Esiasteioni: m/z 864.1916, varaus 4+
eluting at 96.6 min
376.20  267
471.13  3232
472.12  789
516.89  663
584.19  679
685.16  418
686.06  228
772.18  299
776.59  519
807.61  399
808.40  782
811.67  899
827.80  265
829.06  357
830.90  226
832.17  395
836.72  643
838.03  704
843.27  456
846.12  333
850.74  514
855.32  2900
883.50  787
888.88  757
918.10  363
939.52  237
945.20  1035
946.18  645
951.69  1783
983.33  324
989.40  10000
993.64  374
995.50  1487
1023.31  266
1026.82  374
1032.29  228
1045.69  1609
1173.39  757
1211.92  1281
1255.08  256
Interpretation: [TMT6plex]-TSLGSGFGSPSVTDSRPLNPSAYSSSTLPAQR
Confidence in the match: high, 90%
Elemental formula: C145[13C]4H238N41[15N]O52; Theoretical neutral mass: 3452.7375 Da; Precursor mass error: -0.1 ppm; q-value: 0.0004; Protein match: Plakophilin-4 (Pkp4, Q68FH0); Position in protein: 238-269; Measured neutral mass: 3452.737 Da; Order not shown by the fragments: T1-S9, P10-R16, P17-N19, P20-S25, P29-R32
Labelled peaks: 471.13 [y4]; 472.12 [y4 13C]; 584.19 [y5]; 685.16 [y6]; 686.06 [y6 13C]; 772.18 [y7]; 883.50 [b16^2]; 995.50 [a9]; 1023.31 [b9]; 1045.69 [b19^2]

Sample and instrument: The sample material stems from Mus musculus. The sample was digested using trypsin. The fragments were produced by CID. Expect fragment mass errors of up to 0.5 m/z.